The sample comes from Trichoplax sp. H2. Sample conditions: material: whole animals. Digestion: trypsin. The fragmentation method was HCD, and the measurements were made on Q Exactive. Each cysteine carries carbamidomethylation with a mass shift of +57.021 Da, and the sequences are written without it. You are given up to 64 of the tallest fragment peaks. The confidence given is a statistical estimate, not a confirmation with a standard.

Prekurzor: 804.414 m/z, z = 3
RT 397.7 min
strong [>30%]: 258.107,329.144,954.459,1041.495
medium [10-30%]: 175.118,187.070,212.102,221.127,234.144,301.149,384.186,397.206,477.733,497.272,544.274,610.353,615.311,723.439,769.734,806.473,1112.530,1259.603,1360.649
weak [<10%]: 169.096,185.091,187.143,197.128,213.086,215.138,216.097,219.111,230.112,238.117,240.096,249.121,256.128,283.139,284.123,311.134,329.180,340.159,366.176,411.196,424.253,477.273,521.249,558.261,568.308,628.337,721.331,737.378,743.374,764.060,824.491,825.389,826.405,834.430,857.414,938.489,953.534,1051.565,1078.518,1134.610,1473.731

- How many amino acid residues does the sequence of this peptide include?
  23 residues in total.

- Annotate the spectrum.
  169.096 is int AP; 185.091 is int SP; 187.070 is b2+; 187.143 is int LT-CO; 197.128 is int LT-H2O; 212.102 is int PN; 215.138 is int LT; 216.097 is int SQ; 219.111 is int FA; 221.127 is int TF-CO; 230.112 is a3+; 234.144 is y2+; 238.117 is int PAS-H2O; 240.096 is b3-H2O+; 249.121 is int TF; 256.128 is int PAS; 258.107 is b3+; 301.149 is a4+; 311.134 is b4-H2O+; 329.144 is b4+; 329.180 is int SQL; 340.159 is int PNQ; 384.186 is int PASQ; 397.206 is y3+; 411.196 is int PNQA; 477.733 is y8++; 497.272 is int PASQL; 521.249 is y9++; 544.274 is y4+; 558.261 is int PNQAF; 610.353 is int PASQLL; 615.311 is y5+; 721.331 is int PNQAFY; 743.374 is y6+; 857.414 is y7+; 938.489 is b10+; 954.459 is y8+; 1041.495 is y9+; 1051.565 is b11+; 1112.530 is y10+; 1134.610 is b12-H2O+; 1259.603 is y11+; 1360.649 is y12+; 1473.731 is y13+

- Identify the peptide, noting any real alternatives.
  ADAAPASQLLLTFASPNQAFYSK
Estimated confidence: almost certain